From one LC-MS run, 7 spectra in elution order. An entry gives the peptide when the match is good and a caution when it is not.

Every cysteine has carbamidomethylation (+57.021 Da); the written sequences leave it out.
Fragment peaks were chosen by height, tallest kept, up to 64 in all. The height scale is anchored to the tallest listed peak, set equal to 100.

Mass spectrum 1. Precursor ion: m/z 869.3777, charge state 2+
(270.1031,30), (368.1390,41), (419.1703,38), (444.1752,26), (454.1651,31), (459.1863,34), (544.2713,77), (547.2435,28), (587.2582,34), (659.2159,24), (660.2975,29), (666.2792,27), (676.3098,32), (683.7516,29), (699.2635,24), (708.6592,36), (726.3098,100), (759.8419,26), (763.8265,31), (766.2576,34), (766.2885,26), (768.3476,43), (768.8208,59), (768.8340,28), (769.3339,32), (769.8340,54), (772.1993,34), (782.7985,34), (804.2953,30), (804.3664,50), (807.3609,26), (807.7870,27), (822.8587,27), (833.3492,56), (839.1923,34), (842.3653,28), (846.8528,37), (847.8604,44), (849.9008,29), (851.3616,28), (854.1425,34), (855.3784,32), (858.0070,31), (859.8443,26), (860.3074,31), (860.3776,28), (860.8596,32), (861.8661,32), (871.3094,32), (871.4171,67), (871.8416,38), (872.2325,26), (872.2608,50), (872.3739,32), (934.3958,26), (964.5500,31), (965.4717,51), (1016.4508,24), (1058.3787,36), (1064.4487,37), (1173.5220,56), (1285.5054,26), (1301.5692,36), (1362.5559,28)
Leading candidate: MASFQGT[-18.0106]VTCEAPNSR
ID confidence: 0.40
Matched peaks:
(270.1031,30) [?], (368.1390,41) [?], (419.1703,38) [b(4)-H2O], (444.1752,26) [?], (454.1651,31) [?], (459.1863,34) [y(8)-NH3^2+], (544.2713,77) [y(5)], (547.2435,28) [b(5)-H2O], (587.2582,34) [y(11)^2+], (659.2159,24) [?], (660.2975,29) [?], (666.2792,27) [?], (676.3098,32) [?], (683.7516,29) [?], (699.2635,24) [?], (708.6592,36) [?], (726.3098,100) [?], (759.8419,26) [y(14)-NH3^2+], (763.8265,31) [?], (766.2576,34) [?], (766.2885,26) [?], (768.3476,43) [y(14)^2+], (768.8208,59) [?], (768.8340,28) [?], (769.3339,32) [?], (769.8340,54) [?], (772.1993,34) [?], (782.7985,34) [?], (804.2953,30) [?], (804.3664,50) [b(8)], (807.3609,26) [?], (807.7870,27) [?], (822.8587,27) [?], (833.3492,56) [y(7)], (839.1923,34) [?], (842.3653,28) [?], (846.8528,37) [?], (847.8604,44) [?], (849.9008,29) [?], (851.3616,28) [?], (854.1425,34) [?], (855.3784,32) [?], (858.0070,31) [?], (859.8443,26) [?], (860.3074,31) [?], (860.3776,28) [prec-H2O^2+], (860.8596,32) [prec-NH3^2+], (861.8661,32) [?], (871.3094,32) [?], (871.4171,67) [?], (871.8416,38) [?], (872.2325,26) [?], (872.2608,50) [?], (872.3739,32) [?], (934.3958,26) [y(8)], (964.5500,31) [?], (965.4717,51) [?], (1016.4508,24) [y(9)-NH3], (1058.3787,36) [?], (1064.4487,37) [?], (1173.5220,56) [y(11)], (1285.5054,26) [?], (1301.5692,36) [y(12)], (1362.5559,28) [b(13)]

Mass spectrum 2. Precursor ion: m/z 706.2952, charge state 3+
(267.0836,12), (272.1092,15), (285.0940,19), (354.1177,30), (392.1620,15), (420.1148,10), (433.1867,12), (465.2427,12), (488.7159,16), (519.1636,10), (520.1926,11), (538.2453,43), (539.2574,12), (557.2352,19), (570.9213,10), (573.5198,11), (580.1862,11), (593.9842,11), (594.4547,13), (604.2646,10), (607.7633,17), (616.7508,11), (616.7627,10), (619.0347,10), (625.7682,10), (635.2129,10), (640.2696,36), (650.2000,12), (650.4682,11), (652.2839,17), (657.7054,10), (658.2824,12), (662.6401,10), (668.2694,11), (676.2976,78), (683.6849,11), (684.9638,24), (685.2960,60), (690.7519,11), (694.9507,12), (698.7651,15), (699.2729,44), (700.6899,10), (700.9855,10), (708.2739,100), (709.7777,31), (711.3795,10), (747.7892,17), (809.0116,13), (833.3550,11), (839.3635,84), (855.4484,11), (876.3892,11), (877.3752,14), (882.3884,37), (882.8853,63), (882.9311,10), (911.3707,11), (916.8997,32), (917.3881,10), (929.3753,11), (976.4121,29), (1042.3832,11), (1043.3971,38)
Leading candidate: M[+15.9949]HS[-18.0106]VGICGSDVHYWEEGR
ID confidence: 0.40
Matched peaks:
(267.0836,12) [b(2)-H2O], (272.1092,15) [?], (285.0940,19) [b(2)], (354.1177,30) [b(3)], (392.1620,15) [b(7)^2+], (420.1148,10) [internal CGSD], (433.1867,12) [?], (465.2427,12) [?], (488.7159,16) [y(7)^2+], (519.1636,10) [?], (520.1926,11) [?], (538.2453,43) [y(8)^2+], (539.2574,12) [?], (557.2352,19) [?], (570.9213,10) [?], (573.5198,11) [?], (580.1862,11) [?], (593.9842,11) [?], (594.4547,13) [?], (604.2646,10) [?], (607.7633,17) [?], (616.7508,11) [?], (616.7627,10) [?], (619.0347,10) [?], (625.7682,10) [?], (635.2129,10) [?], (640.2696,36) [?], (650.2000,12) [?], (650.4682,11) [?], (652.2839,17) [?], (657.7054,10) [?], (658.2824,12) [y(5)-H2O], (662.6401,10) [?], (668.2694,11) [?], (676.2976,78) [y(5)], (683.6849,11) [?], (684.9638,24) [prec-CH4SO^3+], (685.2960,60) [?], (690.7519,11) [?], (694.9507,12) [?], (698.7651,15) [?], (699.2729,44) [?], (700.6899,10) [?], (700.9855,10) [?], (708.2739,100) [?], (709.7777,31) [?], (711.3795,10) [?], (747.7892,17) [y(12)^2+], (809.0116,13) [?], (833.3550,11) [?], (839.3635,84) [y(6)], (855.4484,11) [?], (876.3892,11) [?], (877.3752,14) [?], (882.3884,37) [y(15)^2+], (882.8853,63) [y(15)^2+ M+1], (882.9311,10) [?], (911.3707,11) [?], (916.8997,32) [y(16)^2+], (917.3881,10) [?], (929.3753,11) [?], (976.4121,29) [y(7)], (1042.3832,11) [b(10)], (1043.3971,38) [?]

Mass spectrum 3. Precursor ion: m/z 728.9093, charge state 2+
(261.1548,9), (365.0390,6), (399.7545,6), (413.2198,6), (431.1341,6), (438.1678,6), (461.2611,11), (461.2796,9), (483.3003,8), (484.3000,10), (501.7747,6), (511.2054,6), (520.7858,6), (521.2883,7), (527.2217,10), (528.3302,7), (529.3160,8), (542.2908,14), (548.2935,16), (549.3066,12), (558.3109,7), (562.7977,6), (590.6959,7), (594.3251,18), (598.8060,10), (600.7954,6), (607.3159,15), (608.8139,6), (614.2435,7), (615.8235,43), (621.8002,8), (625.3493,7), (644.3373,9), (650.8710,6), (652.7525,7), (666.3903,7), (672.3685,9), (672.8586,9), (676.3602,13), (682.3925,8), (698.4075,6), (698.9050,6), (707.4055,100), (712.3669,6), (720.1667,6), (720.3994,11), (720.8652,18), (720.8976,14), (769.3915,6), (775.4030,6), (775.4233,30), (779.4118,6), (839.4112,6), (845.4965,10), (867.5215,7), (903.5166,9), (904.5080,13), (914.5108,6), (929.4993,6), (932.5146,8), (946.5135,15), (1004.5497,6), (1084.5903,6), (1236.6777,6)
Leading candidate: LIFHK[+43.0058]VQSSLGGK
ID confidence: 0.90
Matched peaks:
(261.1548,9) [y(3)], (365.0390,6) [?], (399.7545,6) [?], (413.2198,6) [?], (431.1341,6) [?], (438.1678,6) [?], (461.2611,11) [?], (461.2796,9) [y(5)], (483.3003,8) [?], (484.3000,10) [?], (501.7747,6) [?], (511.2054,6) [?], (520.7858,6) [?], (521.2883,7) [?], (527.2217,10) [?], (528.3302,7) [?], (529.3160,8) [?], (542.2908,14) [b(9)^2+], (548.2935,16) [y(6)], (549.3066,12) [?], (558.3109,7) [?], (562.7977,6) [?], (590.6959,7) [?], (594.3251,18) [?], (598.8060,10) [?], (600.7954,6) [?], (607.3159,15) [y(11)-NH3^2+], (608.8139,6) [?], (614.2435,7) [?], (615.8235,43) [y(11)^2+], (621.8002,8) [?], (625.3493,7) [?], (644.3373,9) [?], (650.8710,6) [?], (652.7525,7) [?], (666.3903,7) [?], (672.3685,9) [y(12)^2+], (672.8586,9) [?], (676.3602,13) [y(7)], (682.3925,8) [b(5)], (698.4075,6) [?], (698.9050,6) [?], (707.4055,100) [?], (712.3669,6) [?], (720.1667,6) [?], (720.3994,11) [prec-NH3^2+], (720.8652,18) [?], (720.8976,14) [prec-NH3^2+ M+1], (769.3915,6) [?], (775.4030,6) [?], (775.4233,30) [y(8)], (779.4118,6) [?], (839.4112,6) [?], (845.4965,10) [?], (867.5215,7) [?], (903.5166,9) [?], (904.5080,13) [?], (914.5108,6) [?], (929.4993,6) [y(9)-NH3], (932.5146,8) [?], (946.5135,15) [y(9)], (1004.5497,6) [?], (1084.5903,6) [?], (1236.6777,6) [b(11)-NH3]

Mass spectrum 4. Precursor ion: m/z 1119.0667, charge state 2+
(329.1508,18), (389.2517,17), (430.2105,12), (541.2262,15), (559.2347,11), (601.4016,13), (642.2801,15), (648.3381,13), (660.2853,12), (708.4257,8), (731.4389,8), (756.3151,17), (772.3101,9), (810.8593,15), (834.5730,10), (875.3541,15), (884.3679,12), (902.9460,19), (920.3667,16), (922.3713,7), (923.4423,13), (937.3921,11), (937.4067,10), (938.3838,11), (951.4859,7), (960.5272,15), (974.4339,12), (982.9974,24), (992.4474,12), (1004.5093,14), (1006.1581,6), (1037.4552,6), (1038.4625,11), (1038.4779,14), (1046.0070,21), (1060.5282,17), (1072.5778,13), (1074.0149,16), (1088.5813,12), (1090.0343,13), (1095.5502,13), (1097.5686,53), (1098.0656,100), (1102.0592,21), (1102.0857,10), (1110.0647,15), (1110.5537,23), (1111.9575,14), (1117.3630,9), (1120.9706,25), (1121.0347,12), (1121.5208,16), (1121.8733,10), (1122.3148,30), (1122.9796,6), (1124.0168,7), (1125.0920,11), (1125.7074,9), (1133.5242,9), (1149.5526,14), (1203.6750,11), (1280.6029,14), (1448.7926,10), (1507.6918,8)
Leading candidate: TQGGSQTNYVLQTEELVAK[+43.0058]K
ID confidence: 0.35
Matched peaks:
(329.1508,18) [?], (389.2517,17) [y(3)], (430.2105,12) [?], (541.2262,15) [b(6)-H2O], (559.2347,11) [b(6)], (601.4016,13) [y(5)], (642.2801,15) [b(7)-H2O], (648.3381,13) [?], (660.2853,12) [b(7)], (708.4257,8) [?], (731.4389,8) [?], (756.3151,17) [b(8)-H2O], (772.3101,9) [?], (810.8593,15) [?], (834.5730,10) [?], (875.3541,15) [?], (884.3679,12) [?], (902.9460,19) [?], (920.3667,16) [b(9)-NH3], (922.3713,7) [?], (923.4423,13) [?], (937.3921,11) [?], (937.4067,10) [b(9)], (938.3838,11) [?], (951.4859,7) [?], (960.5272,15) [y(8)], (974.4339,12) [?], (982.9974,24) [?], (992.4474,12) [?], (1004.5093,14) [y(18)^2+], (1006.1581,6) [?], (1037.4552,6) [?], (1038.4625,11) [?], (1038.4779,14) [?], (1046.0070,21) [b(19)^2+], (1060.5282,17) [?], (1072.5778,13) [?], (1074.0149,16) [?], (1088.5813,12) [y(9)], (1090.0343,13) [?], (1095.5502,13) [?], (1097.5686,53) [?], (1098.0656,100) [?], (1102.0592,21) [?], (1102.0857,10) [?], (1110.0647,15) [prec-H2O^2+], (1110.5537,23) [prec-NH3^2+], (1111.9575,14) [?], (1117.3630,9) [?], (1120.9706,25) [?], (1121.0347,12) [?], (1121.5208,16) [?], (1121.8733,10) [?], (1122.3148,30) [?], (1122.9796,6) [?], (1124.0168,7) [?], (1125.0920,11) [?], (1125.7074,9) [?], (1133.5242,9) [?], (1149.5526,14) [b(11)], (1203.6750,11) [?], (1280.6029,14) [?], (1448.7926,10) [?], (1507.6918,8) [b(14)]

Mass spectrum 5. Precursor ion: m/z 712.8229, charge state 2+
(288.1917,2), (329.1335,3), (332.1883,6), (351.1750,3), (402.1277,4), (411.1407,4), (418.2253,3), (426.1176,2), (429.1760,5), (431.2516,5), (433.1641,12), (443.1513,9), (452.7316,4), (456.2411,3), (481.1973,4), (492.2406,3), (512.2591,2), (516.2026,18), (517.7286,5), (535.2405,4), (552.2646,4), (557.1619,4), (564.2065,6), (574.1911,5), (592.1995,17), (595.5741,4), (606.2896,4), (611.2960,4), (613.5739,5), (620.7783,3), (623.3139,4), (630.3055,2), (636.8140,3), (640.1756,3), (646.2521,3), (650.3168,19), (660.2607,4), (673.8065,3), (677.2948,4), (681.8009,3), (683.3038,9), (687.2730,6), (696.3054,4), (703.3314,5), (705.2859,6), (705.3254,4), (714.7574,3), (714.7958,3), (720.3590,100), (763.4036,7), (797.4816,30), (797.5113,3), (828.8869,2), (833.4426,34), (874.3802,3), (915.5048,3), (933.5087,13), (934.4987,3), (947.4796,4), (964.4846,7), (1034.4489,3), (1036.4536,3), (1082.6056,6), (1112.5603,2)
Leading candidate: S[-18.0106]EDFMLPAYVDR
ID confidence: 0.15
Competing matches: SE[-18.0106]DFMLPAYVDR, probability 0.15; SED[-18.0106]FMLPAYVDR, probability 0.10
Same sequence; the site is what is uncertain.
Matched peaks (best match):
(288.1917,2) [?], (329.1335,3) [?], (332.1883,6) [?], (351.1750,3) [?], (402.1277,4) [?], (411.1407,4) [?], (418.2253,3) [?], (426.1176,2) [?], (429.1760,5) [?], (431.2516,5) [?], (433.1641,12) [?], (443.1513,9) [b(4)-H2O], (452.7316,4) [?], (456.2411,3) [?], (481.1973,4) [?], (492.2406,3) [?], (512.2591,2) [?], (516.2026,18) [?], (517.7286,5) [?], (535.2405,4) [y(4)-NH3], (552.2646,4) [y(4)], (557.1619,4) [?], (564.2065,6) [a(5)], (574.1911,5) [b(5)-H2O], (592.1995,17) [b(5)], (595.5741,4) [?], (606.2896,4) [y(5)-NH3], (611.2960,4) [?], (613.5739,5) [?], (620.7783,3) [?], (623.3139,4) [y(5)], (630.3055,2) [?], (636.8140,3) [?], (640.1756,3) [?], (646.2521,3) [?], (650.3168,19) [?], (660.2607,4) [?], (673.8065,3) [?], (677.2948,4) [a(6)], (681.8009,3) [?], (683.3038,9) [?], (687.2730,6) [b(6)-H2O], (696.3054,4) [?], (703.3314,5) [y(6)-NH3], (705.2859,6) [b(6)], (705.3254,4) [?], (714.7574,3) [?], (714.7958,3) [?], (720.3590,100) [y(6)], (763.4036,7) [?], (797.4816,30) [?], (797.5113,3) [?], (828.8869,2) [?], (833.4426,34) [y(7)], (874.3802,3) [?], (915.5048,3) [?], (933.5087,13) [?], (934.4987,3) [?], (947.4796,4) [y(8)-NH3], (964.4846,7) [y(8)], (1034.4489,3) [?], (1036.4536,3) [b(9)], (1082.6056,6) [?], (1112.5603,2) [?]

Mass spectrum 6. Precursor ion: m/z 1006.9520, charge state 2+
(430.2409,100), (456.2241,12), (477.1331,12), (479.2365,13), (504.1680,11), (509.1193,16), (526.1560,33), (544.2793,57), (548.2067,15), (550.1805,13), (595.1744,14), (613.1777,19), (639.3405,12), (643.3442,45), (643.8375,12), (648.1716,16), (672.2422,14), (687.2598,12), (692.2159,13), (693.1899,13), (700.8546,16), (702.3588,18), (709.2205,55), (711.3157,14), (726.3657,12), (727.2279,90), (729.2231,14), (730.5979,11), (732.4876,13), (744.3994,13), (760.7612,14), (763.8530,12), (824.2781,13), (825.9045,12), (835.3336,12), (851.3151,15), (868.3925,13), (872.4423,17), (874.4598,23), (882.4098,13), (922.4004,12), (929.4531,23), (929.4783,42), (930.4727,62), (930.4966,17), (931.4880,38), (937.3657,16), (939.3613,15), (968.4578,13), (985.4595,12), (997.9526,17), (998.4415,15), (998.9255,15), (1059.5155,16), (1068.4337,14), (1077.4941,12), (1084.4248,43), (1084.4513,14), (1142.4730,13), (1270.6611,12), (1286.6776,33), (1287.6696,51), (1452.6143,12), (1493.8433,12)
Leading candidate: SYDCSNPLFGQTVNPWK
ID confidence: 0.99
Matched peaks:
(430.2409,100) [y(3)], (456.2241,12) [?], (477.1331,12) [internal DCSN], (479.2365,13) [?], (504.1680,11) [?], (509.1193,16) [?], (526.1560,33) [b(4)], (544.2793,57) [y(4)], (548.2067,15) [?], (550.1805,13) [?], (595.1744,14) [b(5)-H2O], (613.1777,19) [b(5)], (639.3405,12) [?], (643.3442,45) [y(5)], (643.8375,12) [y(11)^2+], (648.1716,16) [?], (672.2422,14) [?], (687.2598,12) [?], (692.2159,13) [?], (693.1899,13) [?], (700.8546,16) [y(12)^2+], (702.3588,18) [?], (709.2205,55) [b(6)-H2O], (711.3157,14) [?], (726.3657,12) [?], (727.2279,90) [b(6)], (729.2231,14) [?], (730.5979,11) [?], (732.4876,13) [?], (744.3994,13) [y(6)], (760.7612,14) [?], (763.8530,12) [?], (824.2781,13) [b(7)], (825.9045,12) [?], (835.3336,12) [?], (851.3151,15) [?], (868.3925,13) [?], (872.4423,17) [y(7)], (874.4598,23) [?], (882.4098,13) [?], (922.4004,12) [?], (929.4531,23) [?], (929.4783,42) [y(8)], (930.4727,62) [?], (930.4966,17) [?], (931.4880,38) [?], (937.3657,16) [b(8)], (939.3613,15) [?], (968.4578,13) [?], (985.4595,12) [?], (997.9526,17) [prec-H2O^2+], (998.4415,15) [prec-NH3^2+], (998.9255,15) [?], (1059.5155,16) [y(9)-NH3], (1068.4337,14) [?], (1077.4941,12) [?], (1084.4248,43) [?], (1084.4513,14) [b(9)], (1142.4730,13) [?], (1270.6611,12) [?], (1286.6776,33) [y(11)], (1287.6696,51) [?], (1452.6143,12) [b(13)-NH3], (1493.8433,12) [?]

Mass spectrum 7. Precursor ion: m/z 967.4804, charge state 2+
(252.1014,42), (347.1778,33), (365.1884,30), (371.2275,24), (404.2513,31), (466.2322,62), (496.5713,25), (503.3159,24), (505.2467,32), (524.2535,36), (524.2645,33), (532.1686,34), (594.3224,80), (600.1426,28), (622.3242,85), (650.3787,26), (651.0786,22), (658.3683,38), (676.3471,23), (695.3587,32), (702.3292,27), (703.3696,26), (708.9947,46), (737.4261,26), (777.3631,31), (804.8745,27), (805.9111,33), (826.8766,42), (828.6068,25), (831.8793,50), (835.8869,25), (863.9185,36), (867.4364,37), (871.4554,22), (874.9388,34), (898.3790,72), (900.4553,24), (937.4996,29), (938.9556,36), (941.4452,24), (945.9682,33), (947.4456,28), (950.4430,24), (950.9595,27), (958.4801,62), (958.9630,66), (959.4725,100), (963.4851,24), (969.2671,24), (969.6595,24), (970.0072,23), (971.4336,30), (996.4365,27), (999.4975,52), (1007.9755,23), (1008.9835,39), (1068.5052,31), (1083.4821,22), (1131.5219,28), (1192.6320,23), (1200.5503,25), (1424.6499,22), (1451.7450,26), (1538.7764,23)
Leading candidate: HNITGVLMTDSDFVSAVK
ID confidence: 0.90
Matched peaks:
(252.1014,42) [b(2)], (347.1778,33) [b(3)-H2O], (365.1884,30) [b(3)], (371.2275,24) [?], (404.2513,31) [y(4)], (466.2322,62) [b(4)], (496.5713,25) [?], (503.3159,24) [y(5)], (505.2467,32) [b(5)-H2O], (524.2535,36) [?], (524.2645,33) [?], (532.1686,34) [?], (594.3224,80) [?], (600.1426,28) [?], (622.3242,85) [b(6)], (650.3787,26) [y(6)], (651.0786,22) [?], (658.3683,38) [?], (676.3471,23) [?], (695.3587,32) [?], (702.3292,27) [?], (703.3696,26) [?], (708.9947,46) [?], (737.4261,26) [?], (777.3631,31) [?], (804.8745,27) [?], (805.9111,33) [?], (826.8766,42) [?], (828.6068,25) [?], (831.8793,50) [?], (835.8869,25) [b(16)-H2O^2+], (863.9185,36) [?], (867.4364,37) [?], (871.4554,22) [?], (874.9388,34) [?], (898.3790,72) [?], (900.4553,24) [?], (937.4996,29) [?], (938.9556,36) [?], (941.4452,24) [?], (945.9682,33) [?], (947.4456,28) [?], (950.4430,24) [y(9)-NH3], (950.9595,27) [?], (958.4801,62) [prec-H2O^2+], (958.9630,66) [prec-NH3^2+], (959.4725,100) [prec-NH3^2+ M+1], (963.4851,24) [?], (969.2671,24) [?], (969.6595,24) [?], (970.0072,23) [?], (971.4336,30) [?], (996.4365,27) [?], (999.4975,52) [?], (1007.9755,23) [?], (1008.9835,39) [?], (1068.5052,31) [y(10)], (1083.4821,22) [?], (1131.5219,28) [?], (1192.6320,23) [?], (1200.5503,25) [?], (1424.6499,22) [?], (1451.7450,26) [?], (1538.7764,23) [?]

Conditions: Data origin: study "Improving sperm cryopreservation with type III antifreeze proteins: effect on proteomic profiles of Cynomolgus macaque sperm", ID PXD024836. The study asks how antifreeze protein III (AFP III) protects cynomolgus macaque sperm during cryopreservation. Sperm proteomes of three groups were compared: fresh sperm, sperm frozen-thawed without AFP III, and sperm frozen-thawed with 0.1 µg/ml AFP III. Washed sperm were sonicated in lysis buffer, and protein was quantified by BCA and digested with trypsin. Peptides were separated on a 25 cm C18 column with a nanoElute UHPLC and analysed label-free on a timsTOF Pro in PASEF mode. Experimental condition: organism: Macaca fascicularis; material: sperm. Proteins were subjected to digestion with trypsin. Instrument of acquisition: timsTOF Pro.